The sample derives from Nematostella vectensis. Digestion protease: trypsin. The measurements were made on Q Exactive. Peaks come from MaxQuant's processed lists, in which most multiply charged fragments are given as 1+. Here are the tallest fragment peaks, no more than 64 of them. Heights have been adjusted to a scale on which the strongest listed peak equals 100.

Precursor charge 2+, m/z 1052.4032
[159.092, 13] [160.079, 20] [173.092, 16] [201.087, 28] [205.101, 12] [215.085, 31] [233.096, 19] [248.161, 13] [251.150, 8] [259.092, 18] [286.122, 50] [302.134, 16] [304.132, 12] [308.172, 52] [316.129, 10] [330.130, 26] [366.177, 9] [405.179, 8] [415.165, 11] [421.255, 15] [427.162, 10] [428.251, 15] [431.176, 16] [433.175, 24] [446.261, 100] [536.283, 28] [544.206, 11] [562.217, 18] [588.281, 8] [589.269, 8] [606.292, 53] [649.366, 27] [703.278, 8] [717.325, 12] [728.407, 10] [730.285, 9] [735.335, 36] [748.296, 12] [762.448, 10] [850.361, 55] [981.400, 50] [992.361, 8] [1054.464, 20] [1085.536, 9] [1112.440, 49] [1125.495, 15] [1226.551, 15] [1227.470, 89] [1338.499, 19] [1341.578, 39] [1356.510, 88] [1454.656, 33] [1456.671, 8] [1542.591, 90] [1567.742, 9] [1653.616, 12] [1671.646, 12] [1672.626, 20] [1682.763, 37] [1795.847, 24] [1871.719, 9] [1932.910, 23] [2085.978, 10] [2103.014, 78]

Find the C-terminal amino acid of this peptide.
Residue: lysine (K).

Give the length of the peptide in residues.
Length: 17 residues.

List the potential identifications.
MTAEEWEDMMDEC[+57.0215]PTTK 0.99

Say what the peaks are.
159.09	imm. W
173.09	internal TA
201.09	internal AE
205.10	a2
215.09	b2-H2O
233.10	b2
248.16	y2
259.09	internal EE
286.12	b3-H2O
302.13	internal TAE
304.13	b3
316.13	internal EW
330.13	internal AEE
405.18	a4
415.17	b4-H2O
428.25	y4-H2O
431.18	internal TAEE
433.18	b4
446.26	y4
544.21	b5-H2O
562.22	b5
588.28	y5-H2O
589.27	y5-NH3
606.29	y5
717.33	y6-H2O
730.29	b6-H2O
735.34	y6
748.30	b6
850.36	y7
981.40	y8
992.36	b8
1112.44	y9
1227.47	y10
1338.50	y11-H2O
1356.51	y11
1542.59	y12
1653.62	y13-H2O
1671.65	y13
1871.72	y15